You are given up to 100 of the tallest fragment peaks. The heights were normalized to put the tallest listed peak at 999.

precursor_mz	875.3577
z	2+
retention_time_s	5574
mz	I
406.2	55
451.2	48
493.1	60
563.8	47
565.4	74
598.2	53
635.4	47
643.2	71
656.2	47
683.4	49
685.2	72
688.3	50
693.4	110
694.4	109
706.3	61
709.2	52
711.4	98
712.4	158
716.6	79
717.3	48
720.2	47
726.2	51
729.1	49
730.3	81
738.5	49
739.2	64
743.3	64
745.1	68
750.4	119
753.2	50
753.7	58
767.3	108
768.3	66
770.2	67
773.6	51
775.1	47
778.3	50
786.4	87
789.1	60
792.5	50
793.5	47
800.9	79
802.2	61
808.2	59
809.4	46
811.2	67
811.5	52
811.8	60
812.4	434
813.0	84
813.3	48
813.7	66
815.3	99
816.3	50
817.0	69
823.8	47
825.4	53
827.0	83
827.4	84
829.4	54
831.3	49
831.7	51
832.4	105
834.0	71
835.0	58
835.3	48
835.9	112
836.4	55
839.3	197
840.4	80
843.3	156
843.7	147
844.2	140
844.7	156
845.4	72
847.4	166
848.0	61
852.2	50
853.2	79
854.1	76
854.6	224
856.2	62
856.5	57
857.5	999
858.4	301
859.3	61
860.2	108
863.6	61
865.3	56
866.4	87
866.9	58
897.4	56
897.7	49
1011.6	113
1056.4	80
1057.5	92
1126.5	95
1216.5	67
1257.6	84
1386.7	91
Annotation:
m/z 493.1: y4
m/z 739.2: y6
m/z 1216.5: y10
m/z 406.2: b1
m/z 635.4: b3
m/z 750.4: b4
m/z 897.4: b5
m/z 1011.6: b6
m/z 1126.5: b7
m/z 1257.6: b8
m/z 1386.7: b9
m/z 835.3: y7-H2O
m/z 866.4: precursor-H2O(2+)
Top hit: [TMTpro]-TQTDFNDMEDDD
Confidence: 0.90
Could also be: n/a
Calculated monoisotopic mass: 1748.7008 Da
Mass error: +0.0 ppm
Bond coverage: 9 of 11
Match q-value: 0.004
Protein: Importin-5 (IPO5, O00410)
Position in protein: 587-598
Organism: Homo sapiens
Termini: one end was not made by the enzyme
Residues whose order the peaks leave open: none

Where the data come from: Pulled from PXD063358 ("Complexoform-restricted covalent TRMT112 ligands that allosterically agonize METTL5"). Taxonomy: Homo sapiens. Experimental condition: strain: Ramos; material: cells; extract: streptavidin enrichment of probe-labelled proteins (protein-directed ABPP); method: TMT multiplex, MS3, Orbitrap; multiplexed conditions: DMSO or competitors FWG-1A, FWG-1B, FWG-2A, FWG-2B (50 µM, 3 h) followed by alkyne probes FWG-3A, FWG-3B, FWG-4A, FWG-4B (10 µM, 1 h); fraction: 02. Digestion of the proteins employed trypsin. Tandem mass spectra were obtained by CID. Fragment tolerance: 0.5 m/z.